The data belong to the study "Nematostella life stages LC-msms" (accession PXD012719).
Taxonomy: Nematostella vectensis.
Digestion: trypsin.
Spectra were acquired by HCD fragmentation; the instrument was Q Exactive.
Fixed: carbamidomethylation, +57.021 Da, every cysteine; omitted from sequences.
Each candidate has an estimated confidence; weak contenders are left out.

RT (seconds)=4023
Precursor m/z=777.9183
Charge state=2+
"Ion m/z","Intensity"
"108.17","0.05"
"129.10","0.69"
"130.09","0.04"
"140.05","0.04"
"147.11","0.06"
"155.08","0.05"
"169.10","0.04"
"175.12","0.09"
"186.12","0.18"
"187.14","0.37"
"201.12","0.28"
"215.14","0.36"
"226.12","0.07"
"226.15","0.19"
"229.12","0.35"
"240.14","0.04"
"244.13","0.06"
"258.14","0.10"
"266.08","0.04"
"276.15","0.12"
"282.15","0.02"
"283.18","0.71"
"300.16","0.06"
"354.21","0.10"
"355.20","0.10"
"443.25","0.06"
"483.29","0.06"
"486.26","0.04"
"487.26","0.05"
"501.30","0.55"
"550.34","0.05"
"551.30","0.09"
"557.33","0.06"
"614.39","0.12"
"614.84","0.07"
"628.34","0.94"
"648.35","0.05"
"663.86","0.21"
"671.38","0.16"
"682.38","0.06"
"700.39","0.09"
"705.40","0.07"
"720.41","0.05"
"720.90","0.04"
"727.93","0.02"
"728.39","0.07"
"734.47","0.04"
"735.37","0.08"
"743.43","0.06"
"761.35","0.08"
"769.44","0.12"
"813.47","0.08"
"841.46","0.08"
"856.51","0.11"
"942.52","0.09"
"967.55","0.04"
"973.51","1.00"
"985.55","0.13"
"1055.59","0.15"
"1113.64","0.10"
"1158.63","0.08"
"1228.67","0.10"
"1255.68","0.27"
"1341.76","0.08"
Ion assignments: 175.12 [y1 +R]; 648.35 [y5]; 973.51 [y8 +PVE]; 487.26 [y8^2]; 551.30 [y9^2 +K]; 1158.63 [y10 +G]; 1255.68 [y11 +P]; 628.34 [y11^2]; 663.86 [y12^2 +A]; 720.41 [y13^2 +I]; 229.12 [b2 +DI]; 300.16 [b3 +A]; 282.15 [b3-18]; 201.12 [a2]; 226.12 [int(APG)]; 283.18 [int(PGK)]; 354.21 [int(APGK)]
Assignment: DIAPGKPVECVITR
Assignment confidence: 99%
Not ruled out: none
Mods: only the fixed ones
Molecular formula: C67H115N19O21S
Cleavages seen: 8 of 13
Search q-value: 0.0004
Organism: Nematostella vectensis
Residues whose order the peaks leave open: P7-E9, C10-T13